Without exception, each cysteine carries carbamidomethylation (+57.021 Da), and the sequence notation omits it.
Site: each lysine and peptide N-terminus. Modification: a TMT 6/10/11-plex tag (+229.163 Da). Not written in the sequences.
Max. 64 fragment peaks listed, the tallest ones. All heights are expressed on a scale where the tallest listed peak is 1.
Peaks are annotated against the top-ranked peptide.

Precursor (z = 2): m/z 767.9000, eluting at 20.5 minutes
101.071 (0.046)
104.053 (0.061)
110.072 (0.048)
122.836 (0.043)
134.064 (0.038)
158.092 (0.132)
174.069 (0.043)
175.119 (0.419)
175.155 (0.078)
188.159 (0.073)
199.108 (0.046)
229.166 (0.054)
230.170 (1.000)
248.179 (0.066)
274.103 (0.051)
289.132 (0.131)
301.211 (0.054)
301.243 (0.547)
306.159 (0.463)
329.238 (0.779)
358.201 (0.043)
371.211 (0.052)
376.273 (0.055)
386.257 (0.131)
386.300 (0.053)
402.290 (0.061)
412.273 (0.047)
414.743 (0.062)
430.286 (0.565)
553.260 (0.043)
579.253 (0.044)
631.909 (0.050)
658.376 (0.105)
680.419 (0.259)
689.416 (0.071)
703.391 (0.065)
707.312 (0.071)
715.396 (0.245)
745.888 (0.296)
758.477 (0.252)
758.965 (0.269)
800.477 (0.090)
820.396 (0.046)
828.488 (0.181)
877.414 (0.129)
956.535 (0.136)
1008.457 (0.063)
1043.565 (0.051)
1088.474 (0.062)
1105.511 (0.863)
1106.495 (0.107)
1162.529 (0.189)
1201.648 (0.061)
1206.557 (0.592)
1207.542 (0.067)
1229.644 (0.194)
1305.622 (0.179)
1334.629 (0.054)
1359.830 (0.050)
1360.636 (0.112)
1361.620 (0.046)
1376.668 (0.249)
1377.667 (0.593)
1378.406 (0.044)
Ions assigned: 175.119 (y1); 306.159 (y2); 579.253 (y5); 707.312 (y6); 820.396 (y7); 877.414 (y8); 1008.457 (y9); 1105.511 (y10); 553.260 (y10++); 1206.557 (y11); 329.238 (b1); 430.286 (b2); 658.376 (b4); 715.396 (b5); 828.488 (b6); 956.535 (b7); 1043.565 (b8); 1229.644 (b10); 158.092 (y1-NH3); 289.132 (y2-NH3); 1088.474 (y10-NH3); 412.273 (b2-H2O); 301.243 (a1); 402.290 (a2); 1201.648 (a10); 199.108 (internal-TP); 274.103 (internal-SGE); 101.071 (Imm-Q); 104.053 (Imm-M); 230.170 (tag ion)
Sequence: VTPMGLQSGEMR
Assignment confidence: high
Alternatives: nothing close
Chemical formula: C61[13C]4H112N17[15N]O20S2
Calculated monoisotopic mass: 1533.7846 Da
Mass error: +0.5 ppm
From protein: Mitochondrial amidoxime reducing component 1 (MTARC1, F1NXH1)
Species: Gallus gallus
Residues whose order the peaks leave open: G9-E10

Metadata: Sample from Gallus gallus. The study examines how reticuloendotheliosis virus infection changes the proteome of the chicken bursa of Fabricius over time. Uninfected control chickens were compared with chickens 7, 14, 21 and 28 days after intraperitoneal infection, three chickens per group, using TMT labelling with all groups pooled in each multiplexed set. Conditions of this sample: strain: specific-pathogen-free chicken; material: bursa of Fabricius; fraction: 5. For digestion, trypsin was used. Recorded with HCD fragmentation (instrument: Q Exactive Plus).